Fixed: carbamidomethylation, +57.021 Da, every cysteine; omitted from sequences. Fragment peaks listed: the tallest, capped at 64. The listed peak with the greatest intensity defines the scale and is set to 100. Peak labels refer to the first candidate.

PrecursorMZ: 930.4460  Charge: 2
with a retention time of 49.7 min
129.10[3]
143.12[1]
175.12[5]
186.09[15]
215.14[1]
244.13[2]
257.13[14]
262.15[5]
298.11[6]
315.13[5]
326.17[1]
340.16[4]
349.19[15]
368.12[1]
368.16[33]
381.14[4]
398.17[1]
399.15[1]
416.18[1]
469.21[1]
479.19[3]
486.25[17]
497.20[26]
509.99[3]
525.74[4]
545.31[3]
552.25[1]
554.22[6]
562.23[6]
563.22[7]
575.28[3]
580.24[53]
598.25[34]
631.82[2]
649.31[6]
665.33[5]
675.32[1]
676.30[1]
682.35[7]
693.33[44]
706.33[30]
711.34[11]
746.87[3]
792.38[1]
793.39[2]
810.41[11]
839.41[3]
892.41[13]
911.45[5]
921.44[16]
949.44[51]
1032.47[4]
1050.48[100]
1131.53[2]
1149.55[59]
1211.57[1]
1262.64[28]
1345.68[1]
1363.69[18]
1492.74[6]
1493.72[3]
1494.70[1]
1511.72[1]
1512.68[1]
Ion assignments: 175.12 = y1 +R, 262.15 = y2 +S, 349.19 = y3 +S, 486.25 = y4 +H, 649.31 = y5 +Y, 706.33 = y6 +G, 892.41 = y7 +W, 949.44 = y8 +G, 1050.48 = y9 +T, 525.74 = y9²⁺, 1149.55 = y10 +V, 575.28 = y10²⁺, 1262.64 = y11 +L, 631.82 = y11²⁺, 1363.69 = y12 +T, 682.35 = y12²⁺, 1492.74 = y13 +E, 746.87 = y13²⁺, 839.41 = y15²⁺ +GQ, 368.16 = b4, 497.20 = b5 +E, 598.25 = b6 +T, 711.34 = b7 +L, 810.41 = b8 +V, 911.45 = b9 +T, 1032.47 = y9-H2O, 1131.53 = y10-H2O, 1345.68 = y12-H2O, 479.19 = b5-H2O, 580.24 = b6-H2O, 693.33 = b7-H2O, 340.16 = a4, 921.44 = p-H2O²⁺, 186.09 = GQ internal, 215.14 = TL internal, 257.13 = AGQ internal, 315.13 = GQE internal
Plausible peptides:
#1 (-17.03)-QAGQETLVTGWGYHSSR (secure, 99%)
Formula: C81H118N24O27
Error: +9.5 ppm
Intensity explained: 90%
Bond coverage: 14 of 16
Protein: Vitamin K-dependent protein C (PROC, P04070)
Protein positions: 332-348
Protein's organism: Homo sapiens
Measured neutral mass: 1858.877 Da

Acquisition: Organism: Homo sapiens. Fragmentation was carried out by HCD.